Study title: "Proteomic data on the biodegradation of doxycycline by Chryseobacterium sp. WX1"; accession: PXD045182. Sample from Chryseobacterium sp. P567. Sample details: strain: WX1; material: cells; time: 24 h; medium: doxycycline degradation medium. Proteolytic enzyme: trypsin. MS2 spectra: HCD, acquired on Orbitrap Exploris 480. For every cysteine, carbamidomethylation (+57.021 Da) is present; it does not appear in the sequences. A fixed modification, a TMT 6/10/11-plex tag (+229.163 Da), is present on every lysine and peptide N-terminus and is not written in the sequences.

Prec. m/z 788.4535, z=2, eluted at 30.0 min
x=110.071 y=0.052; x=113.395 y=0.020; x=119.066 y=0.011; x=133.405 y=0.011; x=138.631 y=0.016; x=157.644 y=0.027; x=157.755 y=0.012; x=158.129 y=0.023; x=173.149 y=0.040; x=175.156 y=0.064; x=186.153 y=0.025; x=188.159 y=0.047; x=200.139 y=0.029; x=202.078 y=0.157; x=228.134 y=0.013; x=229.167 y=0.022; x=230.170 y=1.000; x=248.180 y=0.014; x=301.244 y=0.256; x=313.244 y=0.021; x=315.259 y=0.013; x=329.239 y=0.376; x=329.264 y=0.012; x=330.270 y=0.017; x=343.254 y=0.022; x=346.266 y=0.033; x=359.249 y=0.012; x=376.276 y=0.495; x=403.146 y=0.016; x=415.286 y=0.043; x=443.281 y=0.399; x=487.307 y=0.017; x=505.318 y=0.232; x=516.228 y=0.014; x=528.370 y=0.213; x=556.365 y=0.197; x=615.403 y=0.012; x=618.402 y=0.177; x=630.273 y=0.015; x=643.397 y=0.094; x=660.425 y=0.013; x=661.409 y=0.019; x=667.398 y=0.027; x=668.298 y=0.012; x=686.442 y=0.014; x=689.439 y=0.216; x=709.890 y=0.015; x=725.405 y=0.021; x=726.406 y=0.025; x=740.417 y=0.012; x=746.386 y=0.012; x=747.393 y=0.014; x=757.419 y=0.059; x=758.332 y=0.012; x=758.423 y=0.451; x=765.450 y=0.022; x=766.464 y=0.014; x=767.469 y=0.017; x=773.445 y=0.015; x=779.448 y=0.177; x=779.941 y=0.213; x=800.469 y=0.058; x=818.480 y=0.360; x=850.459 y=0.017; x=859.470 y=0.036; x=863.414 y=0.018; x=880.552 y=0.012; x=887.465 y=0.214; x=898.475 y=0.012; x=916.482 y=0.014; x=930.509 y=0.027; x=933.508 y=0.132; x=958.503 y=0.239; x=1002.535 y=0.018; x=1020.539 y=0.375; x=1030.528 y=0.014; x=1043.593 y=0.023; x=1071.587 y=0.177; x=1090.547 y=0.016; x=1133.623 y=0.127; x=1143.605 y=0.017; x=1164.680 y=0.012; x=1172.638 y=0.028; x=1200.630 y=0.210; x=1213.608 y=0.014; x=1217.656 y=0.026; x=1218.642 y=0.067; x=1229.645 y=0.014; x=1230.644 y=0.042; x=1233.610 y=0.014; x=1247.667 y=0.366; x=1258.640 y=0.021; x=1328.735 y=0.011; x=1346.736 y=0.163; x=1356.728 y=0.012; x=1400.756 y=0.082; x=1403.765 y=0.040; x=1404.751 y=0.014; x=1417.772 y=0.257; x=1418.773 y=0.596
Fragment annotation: y1 +K at 376.276, y2 +E at 505.318, y3 +L at 618.402, y4 +A at 689.439, y5 +E at 818.480, y6 +D at 933.508, y7 +S at 1020.539, y8 +I at 1133.623, y9 +N at 1247.667, b1 +V at 329.239, b2 +N at 443.281, b3 +I at 556.365, b4 +S at 643.397, b5 +D at 758.423, b6 +E at 887.465, b7 +A at 958.503, b8 +L at 1071.587, b9 +E at 1200.630, y1-NH3 at 359.249, y2-H2O at 487.307, y5-H2O at 800.469, y6-NH3 at 916.482, y7-H2O at 1002.535, y9-NH3 at 1230.644, b5-H2O at 740.417, a1 at 301.244, a2 at 415.286, a3 at 528.370, a4 at 615.403, a6 at 859.470, a7 at 930.509, a8 at 1043.593, a9 at 1172.638, p-H2O²⁺ at 779.448, p-NH3²⁺ at 779.941, int. NI-CO at 200.139, int. NI at 228.134, int. SDEA at 403.146, cleaved tag at 230.170
ID: VNISDEALEK - 0.99
Molecular formula: C63[13C]8H120N14[15N]2O23 | Monoisotopic mass: 1574.8921 Da | Bonds covered: 9 of 9 | Protein match: Dihydrofolate synthase/folylpolyglutamate synthase (EU348_18940, A0A411DRZ6) | Protein positions: 260-269 | Neutral mass: 1574.892 Da | Order not fixed by the main ion series: none